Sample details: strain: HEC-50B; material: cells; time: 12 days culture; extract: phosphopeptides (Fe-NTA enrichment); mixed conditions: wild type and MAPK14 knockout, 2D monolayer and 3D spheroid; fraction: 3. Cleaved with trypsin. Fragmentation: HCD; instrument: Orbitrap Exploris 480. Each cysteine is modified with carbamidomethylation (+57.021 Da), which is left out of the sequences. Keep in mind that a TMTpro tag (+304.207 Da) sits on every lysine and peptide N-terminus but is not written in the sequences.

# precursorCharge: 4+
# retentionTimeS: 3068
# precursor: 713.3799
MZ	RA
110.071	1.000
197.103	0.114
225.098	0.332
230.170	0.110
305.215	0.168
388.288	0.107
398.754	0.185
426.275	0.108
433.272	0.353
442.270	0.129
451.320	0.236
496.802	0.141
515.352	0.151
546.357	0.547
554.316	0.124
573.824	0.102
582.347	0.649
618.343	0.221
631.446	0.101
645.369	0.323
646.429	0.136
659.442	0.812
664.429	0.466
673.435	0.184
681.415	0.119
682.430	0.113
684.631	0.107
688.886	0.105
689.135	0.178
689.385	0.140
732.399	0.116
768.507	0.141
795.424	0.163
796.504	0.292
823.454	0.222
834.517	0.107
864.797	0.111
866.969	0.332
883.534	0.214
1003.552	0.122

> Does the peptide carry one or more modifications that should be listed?
Yes, it has phosphorylation on S13.

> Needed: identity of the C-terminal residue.
K, lysine.

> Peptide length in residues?
Residue count: 20.

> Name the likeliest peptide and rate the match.
1) QLLHSHSGALDGS(+79.97)PNTPFRK	99%

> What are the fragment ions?
ion	m/z
imm H	110.071
int HS-CO	197.103
int HS	225.098
cleaved tag	305.215
b4²⁺	398.754
y4²⁺	426.275
b1	433.272
b5²⁺	442.270
y1	451.320
b2	546.357
b7²⁺	554.316
b8-H2O²⁺	573.824
y7²⁺	582.347
b9²⁺	618.343
a3	631.446
y9-H3PO4²⁺	645.369
b3	659.442
p-H3PO4⁴⁺	688.886
p-H3PO4⁴⁺ iso1	689.135
p-H3PO4⁴⁺ iso2	689.385
b11²⁺	732.399
a4	768.507
b13-H3PO4²⁺	795.424
b4	796.504
y13-H3PO4²⁺	823.454
y4-NH3	834.517
y14-H3PO4²⁺	866.969
b5	883.534

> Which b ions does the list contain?
b1, b2, b3, b4, b5, b7, b9 and b11.

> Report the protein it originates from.
Transcription factor SOX-13 (SOX13, Q9UN79), residues 359 to 378.

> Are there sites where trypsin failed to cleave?
Total missed: 1 (after R19).

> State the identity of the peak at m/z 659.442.
Identity of m/z 659.442: b3 - the first 3 residues (QLL), charge 1+.